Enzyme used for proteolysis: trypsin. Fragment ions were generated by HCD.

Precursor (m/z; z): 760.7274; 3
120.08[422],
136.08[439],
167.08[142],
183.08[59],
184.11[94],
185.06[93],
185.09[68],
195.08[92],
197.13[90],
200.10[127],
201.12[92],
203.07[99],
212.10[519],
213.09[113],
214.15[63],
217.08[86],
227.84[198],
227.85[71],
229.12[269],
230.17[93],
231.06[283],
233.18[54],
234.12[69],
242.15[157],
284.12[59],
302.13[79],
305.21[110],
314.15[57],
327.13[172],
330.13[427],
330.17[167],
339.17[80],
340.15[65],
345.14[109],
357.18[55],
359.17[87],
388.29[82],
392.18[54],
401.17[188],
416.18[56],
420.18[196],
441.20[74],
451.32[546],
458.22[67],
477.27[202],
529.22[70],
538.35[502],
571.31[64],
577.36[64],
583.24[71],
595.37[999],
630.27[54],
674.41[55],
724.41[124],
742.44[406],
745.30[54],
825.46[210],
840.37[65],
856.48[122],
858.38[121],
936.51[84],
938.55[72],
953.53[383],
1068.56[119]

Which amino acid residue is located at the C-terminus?
Lysine (K)

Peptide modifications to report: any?
Affirmative: a TMTpro tag on K18.

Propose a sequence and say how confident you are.
DDVAQTDLLQIDPNFGSK[TMTpro] (confidence 0.99)

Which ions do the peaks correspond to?
120.08: imm. F | 184.11: internal PN-CO | 185.09: internal DP-CO | 200.10: internal AQ | 201.12: internal DL-CO | 203.07: a2 | 212.10: internal PN | 213.09: internal DP | 214.15: internal LQ-CO | 217.08: internal TD | 229.12: internal DL | 231.06: b2 | 242.15: internal LQ | 302.13: a3 | 305.21: cleaved tag | 327.13: internal DPN | 330.13: b3 | 330.17: internal TDL | 345.14: internal QTD | 357.18: internal QID | 359.17: internal PNF | 401.17: b4 | 416.18: internal AQTD | 451.32: y1 | 458.22: internal QTDL | 477.27: y6^2+ | 529.22: b5 | 538.35: y2 | 577.36: y3-H2O | 595.37: y3 | 630.27: b6 | 742.44: y4 | 745.30: b7 | 840.37: b8-H2O | 856.48: y5 | 858.38: b8 | 936.51: y6-NH3 | 953.53: y6 | 1068.56: y7

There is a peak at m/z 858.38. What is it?
That peak, m/z 858.38, is b8: the first 8 residues (DDVAQTDL), charge 1+.

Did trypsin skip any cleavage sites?
Missed sites: 0.

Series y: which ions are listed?
y1, y2, y3, y4, y5, y6 and y7.